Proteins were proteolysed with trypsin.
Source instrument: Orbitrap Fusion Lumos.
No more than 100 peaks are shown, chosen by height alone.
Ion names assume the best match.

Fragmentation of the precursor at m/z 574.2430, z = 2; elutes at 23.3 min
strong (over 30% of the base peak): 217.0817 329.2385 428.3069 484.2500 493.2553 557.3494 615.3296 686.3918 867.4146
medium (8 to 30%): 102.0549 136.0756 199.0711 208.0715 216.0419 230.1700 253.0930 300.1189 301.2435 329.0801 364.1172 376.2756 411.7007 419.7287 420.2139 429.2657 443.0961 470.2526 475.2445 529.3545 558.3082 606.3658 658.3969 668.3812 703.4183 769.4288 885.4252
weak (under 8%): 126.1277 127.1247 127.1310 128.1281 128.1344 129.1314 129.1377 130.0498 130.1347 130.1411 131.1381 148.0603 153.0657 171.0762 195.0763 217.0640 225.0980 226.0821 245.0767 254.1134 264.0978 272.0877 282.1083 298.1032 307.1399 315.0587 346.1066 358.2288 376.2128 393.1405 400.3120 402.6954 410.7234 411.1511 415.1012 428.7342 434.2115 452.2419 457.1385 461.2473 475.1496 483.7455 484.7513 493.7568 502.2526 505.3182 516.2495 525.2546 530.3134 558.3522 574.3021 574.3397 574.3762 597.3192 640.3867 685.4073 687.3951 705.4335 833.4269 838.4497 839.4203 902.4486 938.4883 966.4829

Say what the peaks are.
102.05 (Imm-E); 126.13 (tag reporter); 127.12 (tag reporter); 127.13 (tag reporter); 128.13 (tag reporter); 128.13 (tag reporter); 129.13 (tag reporter); 129.14 (tag reporter); 130.05 (y1-18); 130.13 (tag reporter); 130.14 (tag reporter); 131.14 (tag reporter); 148.06 (y1); 217.08 (y2-98); 230.17 (whole tag); 301.24 (a1); 315.06 (y2); 329.24 (b1); 364.12 (y3-98); 400.31 (a2); 428.31 (b2); 525.25 (p-98^2); 529.35 (a3); 557.35 (b3); 558.35 (b3 isotope); 658.40 (a4); 668.38 (b4-18); 686.39 (b4); 687.40 (b4 isotope); 769.43 (b5-64); 833.43 (b5); 902.45 (b6-98)

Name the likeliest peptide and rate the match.
[TMT6plex]-VVEEM[Oxidation]S[Phospho]E 0.99

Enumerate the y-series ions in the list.
y1 and y2.